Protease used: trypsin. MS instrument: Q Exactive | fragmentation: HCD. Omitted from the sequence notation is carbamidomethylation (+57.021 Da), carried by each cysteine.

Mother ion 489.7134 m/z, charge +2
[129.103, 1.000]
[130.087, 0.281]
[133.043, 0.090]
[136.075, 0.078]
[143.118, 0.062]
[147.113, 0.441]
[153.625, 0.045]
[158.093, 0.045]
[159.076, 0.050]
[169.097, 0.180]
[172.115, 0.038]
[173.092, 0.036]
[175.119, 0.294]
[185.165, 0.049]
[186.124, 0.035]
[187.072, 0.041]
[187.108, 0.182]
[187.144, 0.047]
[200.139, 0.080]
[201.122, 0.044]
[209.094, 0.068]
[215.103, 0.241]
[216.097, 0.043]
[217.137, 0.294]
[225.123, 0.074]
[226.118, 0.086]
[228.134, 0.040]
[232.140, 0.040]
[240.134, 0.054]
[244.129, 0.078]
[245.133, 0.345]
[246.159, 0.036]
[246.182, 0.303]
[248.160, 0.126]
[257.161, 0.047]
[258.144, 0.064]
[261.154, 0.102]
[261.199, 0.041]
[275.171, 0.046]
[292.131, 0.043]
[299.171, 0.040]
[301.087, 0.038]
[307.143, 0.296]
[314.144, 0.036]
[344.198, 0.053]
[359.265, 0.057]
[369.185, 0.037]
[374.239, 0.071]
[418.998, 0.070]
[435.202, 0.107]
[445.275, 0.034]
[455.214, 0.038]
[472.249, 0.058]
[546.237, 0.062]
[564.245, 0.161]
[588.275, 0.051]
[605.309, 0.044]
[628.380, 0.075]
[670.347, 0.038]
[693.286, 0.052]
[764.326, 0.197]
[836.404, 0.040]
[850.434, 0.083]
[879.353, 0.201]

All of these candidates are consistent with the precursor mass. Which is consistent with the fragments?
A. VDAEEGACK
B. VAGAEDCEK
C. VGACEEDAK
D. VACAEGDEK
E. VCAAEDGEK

Answer: A (VDAEEGACK).

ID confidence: very strong, 99%
Identified fragments: y1-H2O 129.103, y1-NH3 130.087, immonium C(cam) 133.043, y1 147.113, a2 187.108, b2 215.103, a3 258.144, y2 307.143, y4 435.202, y5-H2O 546.237, y5 564.245, y6 693.286, y7 764.326, y8 879.353